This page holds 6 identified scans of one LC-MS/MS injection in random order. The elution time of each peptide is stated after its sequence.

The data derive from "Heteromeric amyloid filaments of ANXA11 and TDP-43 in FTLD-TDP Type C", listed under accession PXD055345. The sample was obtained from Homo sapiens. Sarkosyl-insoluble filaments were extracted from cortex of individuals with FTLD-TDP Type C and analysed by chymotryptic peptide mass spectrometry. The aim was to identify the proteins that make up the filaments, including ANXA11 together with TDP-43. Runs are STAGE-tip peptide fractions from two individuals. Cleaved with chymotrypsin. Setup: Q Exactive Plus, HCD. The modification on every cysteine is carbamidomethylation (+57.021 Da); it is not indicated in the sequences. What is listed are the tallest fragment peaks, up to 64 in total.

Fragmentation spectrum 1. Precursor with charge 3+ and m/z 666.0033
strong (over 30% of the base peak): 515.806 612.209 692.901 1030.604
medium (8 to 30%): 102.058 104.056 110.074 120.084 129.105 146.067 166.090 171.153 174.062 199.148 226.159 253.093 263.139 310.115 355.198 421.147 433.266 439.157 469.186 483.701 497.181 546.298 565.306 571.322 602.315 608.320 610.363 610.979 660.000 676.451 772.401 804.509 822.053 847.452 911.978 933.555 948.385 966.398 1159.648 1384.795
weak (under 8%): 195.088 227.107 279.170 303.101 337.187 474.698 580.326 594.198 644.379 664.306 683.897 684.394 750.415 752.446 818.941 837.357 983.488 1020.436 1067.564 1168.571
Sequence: [Acetyl]-MEGHDPKEPEQLRKLF
Certainty: 0.99
Also possible: none
Fragment ions: 279.170: y2+ | 676.451: y5+ | 804.509: y6+ | 933.555: y7+ | 1030.604: y8+ | 515.806: y8++ | 1159.648: y9+ | 580.326: y9++ | 644.379: y10++ | 1384.795: y11+ | 692.901: y11++ | 750.415: y12++ | 818.941: y13++ | 546.298: y13+++ | 847.452: y14++ | 565.306: y14+++ | 911.978: y15++ | 608.320: y15+++ | 303.101: b2+ | 497.181: b4+ | 612.209: b5+ | 837.357: b7+ | 966.398: b8+ | 483.701: b8++ | 571.322: y9-H2O++ | 683.897: y11-H2O++ | 684.394: y11-NH3++ | 594.198: b5-H2O+ | 948.385: b8-H2O+ | 474.698: b8-H2O++ | 469.186: a4+ | 660.000: parent-H2O+++ | 195.088: GH internal | 253.093: HD internal | 310.115: GHD internal | 337.187: PKE-H2O internal | 355.198: PKE internal | 439.157: EGHD internal | 752.446: PEQLRK internal
Eluted at 77.7 min

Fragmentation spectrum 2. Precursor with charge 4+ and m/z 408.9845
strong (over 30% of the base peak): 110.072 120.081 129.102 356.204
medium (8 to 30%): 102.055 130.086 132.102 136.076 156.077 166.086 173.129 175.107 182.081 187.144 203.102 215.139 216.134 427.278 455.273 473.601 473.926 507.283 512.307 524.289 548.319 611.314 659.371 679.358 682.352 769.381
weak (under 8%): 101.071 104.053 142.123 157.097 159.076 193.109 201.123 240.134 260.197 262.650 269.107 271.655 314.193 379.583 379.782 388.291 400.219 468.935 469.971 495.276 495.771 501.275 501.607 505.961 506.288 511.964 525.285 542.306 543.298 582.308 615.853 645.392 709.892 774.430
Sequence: ITTSKQSLEEQKKL
Certainty: 0.99
Also possible: none
Fragment ions: 132.102: y1+ | 260.197: y2+ | 388.291: y3+ | 645.392: y5+ | 774.430: y6+ | 615.853: y10++ | 709.892: y12++ | 473.601: y12+++ | 507.283: y13+++ | 215.139: b2+ | 659.371: b6+ | 501.275: b13+++ | 314.193: y5-H2O++ | 543.298: y9-NH3++ | 187.144: a2+ | 101.071: immonium Q | 102.055: immonium E | 501.607: b13+++ isotope
Eluted at 25.0 min

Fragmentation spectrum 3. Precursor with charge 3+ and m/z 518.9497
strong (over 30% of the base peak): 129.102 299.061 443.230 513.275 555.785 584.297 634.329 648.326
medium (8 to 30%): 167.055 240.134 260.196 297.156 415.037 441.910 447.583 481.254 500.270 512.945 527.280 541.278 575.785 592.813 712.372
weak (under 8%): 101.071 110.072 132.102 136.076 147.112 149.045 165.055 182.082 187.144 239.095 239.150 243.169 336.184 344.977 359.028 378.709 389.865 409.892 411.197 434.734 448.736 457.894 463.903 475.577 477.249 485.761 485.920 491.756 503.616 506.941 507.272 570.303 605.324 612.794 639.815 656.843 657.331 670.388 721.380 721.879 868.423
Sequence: VDRRGTAEPQGQKL
Certainty: 0.99
Also possible: none
Fragment ions: 132.102: y1+ | 260.196: y2+ | 670.388: y6+ | 447.583: y12+++ | 378.709: b7++ | 443.230: b8++ | 491.756: b9++ | 555.785: b10++ | 584.297: b11++ | 648.326: b12++ | 712.372: b13++ | 243.169: y2-NH3+ | 868.423: b8-NH3+ | 575.785: b11-NH3++ | 639.815: b12-NH3++ | 512.945: parent-H2O+++ | 513.275: parent-NH3+++ | 411.197: PQGQ internal | 101.071: immonium Q
Eluted at 16.2 min

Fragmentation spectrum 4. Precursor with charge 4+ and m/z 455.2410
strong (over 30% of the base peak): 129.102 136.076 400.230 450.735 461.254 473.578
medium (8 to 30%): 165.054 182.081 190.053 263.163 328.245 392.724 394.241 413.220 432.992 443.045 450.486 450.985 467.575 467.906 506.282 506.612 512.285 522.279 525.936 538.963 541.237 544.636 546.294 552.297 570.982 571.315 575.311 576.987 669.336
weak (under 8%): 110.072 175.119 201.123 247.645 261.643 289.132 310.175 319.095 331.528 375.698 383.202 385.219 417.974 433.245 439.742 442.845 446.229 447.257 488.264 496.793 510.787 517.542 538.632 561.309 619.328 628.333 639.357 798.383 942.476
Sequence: RKDLRDHVEKACKY
Certainty: 0.99
Also possible: none
Fragment ions: 182.081: y1+ | 310.175: y2+ | 669.336: y5+ | 798.383: y6+ | 473.578: y11+++ | 400.230: b3+ | 392.724: b6++ | 461.254: b7++ | 510.787: b8++ | 575.311: b9++ | 639.357: b10++ | 546.294: b13+++ | 383.202: b3-NH3+ | 450.735: parent-H2O++++ | 450.985: parent-NH3++++ | 289.132: CK internal | 385.219: DLR internal | 488.264: KACK internal | 522.279: LRDH internal | 110.072: immonium H | 136.076: immonium Y
Eluted at 15.8 min

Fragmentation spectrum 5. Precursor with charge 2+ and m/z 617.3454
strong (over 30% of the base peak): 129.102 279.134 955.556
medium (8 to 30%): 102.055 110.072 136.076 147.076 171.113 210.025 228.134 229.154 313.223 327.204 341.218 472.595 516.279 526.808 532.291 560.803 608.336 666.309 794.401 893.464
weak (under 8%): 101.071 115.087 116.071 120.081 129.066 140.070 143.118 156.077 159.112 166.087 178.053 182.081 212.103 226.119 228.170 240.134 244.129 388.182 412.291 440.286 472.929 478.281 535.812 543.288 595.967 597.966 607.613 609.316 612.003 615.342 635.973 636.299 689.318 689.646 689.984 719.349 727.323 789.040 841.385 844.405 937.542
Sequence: LGGLVKGKSDPY
Certainty: 0.99
Also possible: none
Fragment ions: 182.081: y1+ | 279.134: y2+ | 666.309: y6+ | 794.401: y7+ | 893.464: y8+ | 532.291: y10++ | 560.803: y11++ | 171.113: b2+ | 228.134: b3+ | 341.218: b4+ | 440.286: b5+ | 955.556: b10+ | 478.281: b10++ | 526.808: b11++ | 937.542: b10-H2O+ | 143.118: a2+ | 313.223: a4+ | 412.291: a5+ | 608.336: parent-H2O++ | 228.170: VK internal | 327.204: GGLV internal | 388.182: GKSD internal | 136.076: immonium Y
Eluted at 36.1 min

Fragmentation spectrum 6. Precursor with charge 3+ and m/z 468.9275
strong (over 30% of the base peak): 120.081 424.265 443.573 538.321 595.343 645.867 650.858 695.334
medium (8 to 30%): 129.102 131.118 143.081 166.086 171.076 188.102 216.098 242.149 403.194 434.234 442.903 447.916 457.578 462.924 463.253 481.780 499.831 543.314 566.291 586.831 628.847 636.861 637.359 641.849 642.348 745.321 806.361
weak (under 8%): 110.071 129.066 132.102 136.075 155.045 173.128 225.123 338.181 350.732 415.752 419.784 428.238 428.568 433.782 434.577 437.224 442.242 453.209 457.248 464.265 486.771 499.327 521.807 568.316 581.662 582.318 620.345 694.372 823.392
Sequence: NTNIDGRRKIAF
Certainty: 0.99
Also possible: none
Fragment ions: 166.086: y1+ | 424.265: y7++ | 481.780: y8++ | 538.321: y9++ | 595.343: y10++ | 645.867: y11++ | 216.098: b2+ | 620.345: b11++ | 415.752: y7-NH3++ | 586.831: y10-NH3++ | 636.861: y11-H2O++ | 637.359: y11-NH3++ | 188.102: a2+ | 462.924: parent-H2O+++ | 463.253: parent-NH3+++ | 442.242: IDGR internal | 120.081: immonium F
Eluted at 37.0 min